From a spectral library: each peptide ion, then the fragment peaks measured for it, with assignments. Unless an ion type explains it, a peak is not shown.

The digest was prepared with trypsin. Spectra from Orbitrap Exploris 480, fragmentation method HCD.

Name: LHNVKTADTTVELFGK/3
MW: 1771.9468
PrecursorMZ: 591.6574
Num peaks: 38
110.072 3 imm H
129.103 8 y1-H2O
130.087 2 y1-NH3
145.098 100 internal TA-CO
147.114 5 y1
155.083 3 internal TA-H2O
173.093 62 internal TA
186.125 2 y2-H2O
189.088 3 internal DT-CO
201.125 2 internal TV
204.135 15 y2
217.084 7 internal DT
229.120 2 internal VE
270.112 4 internal TAD-H2O
288.121 24 internal TAD
300.121 5 internal DTT-H2O
318.132 2 internal DTT
330.169 2 internal TVE
342.205 2 internal VEL
351.205 21 y3
389.169 7 internal TADT
431.218 2 internal TTVE
443.253 2 internal TVEL
464.289 13 y4
496.262 6 y9-H2O(2+)
531.776 1 y10-H2O(2+)
532.282 3 b10-H2O(2+)
575.320 3 y5-H2O
582.309 4 b11-NH3(2+)
593.332 21 y5
692.403 25 y6
775.437 2 y7-H2O
793.448 39 y7
876.484 2 y8-H2O
894.500 29 y8
991.518 11 y9-H2O
1009.527 76 y9
1080.568 10 y10
Assignment confidence: near certain

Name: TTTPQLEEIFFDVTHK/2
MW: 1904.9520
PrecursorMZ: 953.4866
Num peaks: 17
129.103 33 y1-H2O
185.094 38 b2-H2O
226.121 74 internal PQ
286.141 29 b3-H2O
339.208 27 internal PQL
385.223 36 y3
468.249 30 internal PQLE
484.291 25 y4
729.360 22 y6-NH3
746.393 25 y6
801.918 67 y13(2+)
802.423 100 y13(2+) iso1
893.458 82 y7
1006.546 40 y8
1135.578 40 y9
1264.632 60 y10
1377.714 35 y11
Assignment confidence: near certain

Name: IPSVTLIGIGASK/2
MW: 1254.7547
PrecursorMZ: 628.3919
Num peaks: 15
129.103 58 y1-H2O
130.087 35 y1-NH3
147.114 73 y1
183.150 97 a2
211.146 85 b2
362.204 17 y4
397.246 60 b4
532.311 41 y6
571.847 79 y12(2+)
645.402 37 y7
758.484 100 y8
859.531 71 y9
958.601 29 y10
1045.634 52 y11
1142.683 18 y12
Assignment confidence: near certain

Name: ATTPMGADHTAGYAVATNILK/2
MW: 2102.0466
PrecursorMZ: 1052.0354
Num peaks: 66
129.103 11 y1-H2O
130.088 4 y1-NH3
147.114 13 y1
216.101 5 internal TN
242.189 4 y2-H2O
256.131 13 b3-H2O
260.198 23 y2
287.136 3 internal ATN
373.282 9 y3
400.223 5 internal ATNI
472.189 19 internal PMGAD
487.327 11 y4
588.377 13 y5
609.252 5 internal PMGADH
612.283 4 b7-H2O
630.295 4 b7
659.414 22 y6
664.300 4 b14-H2O(2+)
673.304 8 b14(2+)
713.835 4 b15-H2O(2+)
714.336 5 b15-H2O(2+) iso1
722.836 10 b15(2+)
749.352 6 b16-H2O(2+)
758.353 5 b16(2+)
758.489 7 y7
792.919 4 y16-NH3(2+)
799.865 9 b17-H2O(2+)
801.429 11 y16(2+)
808.879 4 b17(2+)
829.520 11 y8
856.907 5 b18-H2O(2+)
857.401 9 b18-NH3(2+)
865.904 4 b18(2+)
866.411 6 b18(2+) iso1
866.946 3 y17(2+)
882.382 11 b9
906.472 10 y18-H2O(2+)
906.965 13 y18-NH3(2+)
915.471 71 y18(2+)
915.970 100 y18(2+) iso1
922.439 9 b19(2+)
922.943 13 b19(2+) iso1
956.988 9 y19-H2O(2+)
957.488 14 y19-NH3(2+)
965.993 17 y19(2+)
966.500 23 y19(2+) iso1
983.428 8 b10
992.591 4 y9
1043.037 28 precursor-H2O(2+)
1043.531 50 precursor-NH3(2+)
1049.609 15 y10
1054.460 11 b11
1111.498 5 b12
1120.644 18 y11
1221.693 16 y12
1274.556 11 b13
1345.585 12 b14
1358.763 13 y13
1444.674 14 b15
1473.787 10 y14
1515.714 9 b16
1601.849 7 y16
1732.871 5 y17
1829.941 4 y18
1830.942 7 y18 iso1
1843.896 5 b19
Assignment confidence: near certain